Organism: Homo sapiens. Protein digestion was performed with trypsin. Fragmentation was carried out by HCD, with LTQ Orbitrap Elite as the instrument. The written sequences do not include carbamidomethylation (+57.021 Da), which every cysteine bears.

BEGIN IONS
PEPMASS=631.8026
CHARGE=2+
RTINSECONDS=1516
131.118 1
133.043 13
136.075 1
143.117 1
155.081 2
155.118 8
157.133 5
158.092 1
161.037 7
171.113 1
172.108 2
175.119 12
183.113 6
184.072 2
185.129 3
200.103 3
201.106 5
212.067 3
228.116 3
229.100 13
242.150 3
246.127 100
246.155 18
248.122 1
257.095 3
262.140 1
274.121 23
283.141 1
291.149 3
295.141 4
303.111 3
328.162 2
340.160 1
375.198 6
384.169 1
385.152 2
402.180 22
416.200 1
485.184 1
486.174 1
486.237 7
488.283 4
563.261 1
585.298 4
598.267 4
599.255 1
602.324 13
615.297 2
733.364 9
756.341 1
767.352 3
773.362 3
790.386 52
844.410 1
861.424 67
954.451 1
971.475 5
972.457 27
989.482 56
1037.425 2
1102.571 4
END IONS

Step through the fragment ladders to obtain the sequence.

Converting the precursor at m/z 631.8026 (2+) to neutral mass gives 1261.591 Da.

y ions: C-terminus first, starting mass water plus a proton (19.018):
y1 175.119: +156.101 = R
y2 246.155: +71.036 = A
y3 375.198: +129.043 = E
y4 488.283: +113.085 = L/I
y5 602.324: +114.041 = N
y6 733.364: +131.040 = M
y7 790.386: +57.022 = G
y8 861.424: +71.038 = A
y9 989.482: +128.058 = Q
y10 1102.571: +113.089 = L/I
Remainder from the last y ion to MH+: 160.03 = C(+57.02)

Start at 1.007 (a proton) and follow the b series from the N-terminus:
b2 274.121: +273.114 = perhaps C(+57.02) + L/I, or S + W (order unknown)
b3 402.180: +128.059 = Q

The spectrum matches CLQAGMNLEAR, whose calculated mass is 1261.591 Da. The steps do not tell L from I, so the letters chosen there are not shown by the ladders.

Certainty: 99%
Fragment assignments:
y1	175.119
y2	246.155
y3	375.198
y4	488.283
y5	602.324
y6	733.364
y7	790.386
y8	861.424
y9	989.482
y10	1102.571
b2	274.121
b3	402.180
y1-NH3	158.092
y5-NH3	585.298
y7-NH3	773.362
y9-H2O	971.475
y9-NH3	972.457
y9-H2O++	486.237
b3-H2O	384.169
b3-NH3	385.152
a1	133.043
a2	246.127
internal QA-CO	172.108
internal QA	200.103
internal LQ	242.150
internal GMN	303.111